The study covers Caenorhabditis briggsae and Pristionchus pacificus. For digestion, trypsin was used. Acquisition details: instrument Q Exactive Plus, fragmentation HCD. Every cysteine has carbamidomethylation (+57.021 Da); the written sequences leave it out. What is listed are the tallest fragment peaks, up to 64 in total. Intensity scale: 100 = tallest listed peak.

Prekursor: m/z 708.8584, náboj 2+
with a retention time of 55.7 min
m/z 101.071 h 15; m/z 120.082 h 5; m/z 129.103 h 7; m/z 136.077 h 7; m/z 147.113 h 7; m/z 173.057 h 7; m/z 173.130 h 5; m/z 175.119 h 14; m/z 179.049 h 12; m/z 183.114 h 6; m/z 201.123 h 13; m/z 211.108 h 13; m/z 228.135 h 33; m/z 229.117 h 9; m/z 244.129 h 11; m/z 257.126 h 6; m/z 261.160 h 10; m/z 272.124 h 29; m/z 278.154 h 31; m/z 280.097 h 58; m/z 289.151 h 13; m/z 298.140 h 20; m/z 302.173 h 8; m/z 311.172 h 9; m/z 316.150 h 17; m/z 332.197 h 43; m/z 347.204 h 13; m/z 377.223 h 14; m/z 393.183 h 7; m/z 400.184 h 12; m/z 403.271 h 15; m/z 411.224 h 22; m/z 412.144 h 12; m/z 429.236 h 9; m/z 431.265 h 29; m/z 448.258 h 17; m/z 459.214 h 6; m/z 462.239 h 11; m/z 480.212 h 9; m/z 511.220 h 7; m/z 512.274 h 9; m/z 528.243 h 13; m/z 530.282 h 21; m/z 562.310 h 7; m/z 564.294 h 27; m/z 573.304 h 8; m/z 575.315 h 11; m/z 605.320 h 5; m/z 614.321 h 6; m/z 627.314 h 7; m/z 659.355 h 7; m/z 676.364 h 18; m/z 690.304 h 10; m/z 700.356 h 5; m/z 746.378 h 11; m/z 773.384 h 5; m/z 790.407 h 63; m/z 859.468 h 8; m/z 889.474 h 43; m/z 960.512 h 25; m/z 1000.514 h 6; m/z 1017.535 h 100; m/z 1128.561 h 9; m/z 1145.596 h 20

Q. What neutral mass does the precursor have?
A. Using (m/z − 1.00728) × 2, the mass is 1415.702 Da.

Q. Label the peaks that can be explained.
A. [(175.119, "y1 +R"), (347.204, "y3 +TA"), (575.315, "y5 +LD"), (676.364, "y6 +T"), (790.407, "y7 +N"), (889.474, "y8 +V"), (960.512, "y9 +A"), (1017.535, "y10 +G"), (1145.596, "y11 +Q"), (573.304, "y11++"), (173.057, "b2 +GD"), (272.124, "b3 +V"), (400.184, "b4 +Q"), (528.243, "b6 +GA"), (627.314, "b7 +V"), (773.384, "y7-NH3"), (1000.514, "y10-NH3"), (1128.561, "y11-NH3"), (564.294, "y11-H2O++"), (614.321, "y12-NH3++"), (511.220, "b6-NH3"), (244.129, "a3"), (201.123, "int(LD-CO)"), (228.135, "int(VQ)"), (229.117, "int(LD)"), (257.126, "int(QGA)"), (101.071, "imm Q")]

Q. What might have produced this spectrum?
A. {"GDVQGAVNTLDTAR": "99%"}

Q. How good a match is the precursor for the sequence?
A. Computed m/z 708.8575, giving +1.3 ppm error.

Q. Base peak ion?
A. The ion y10 accounts for m/z 1017.535: the last 10 residues (GAVNTLDTAR), charge 1+.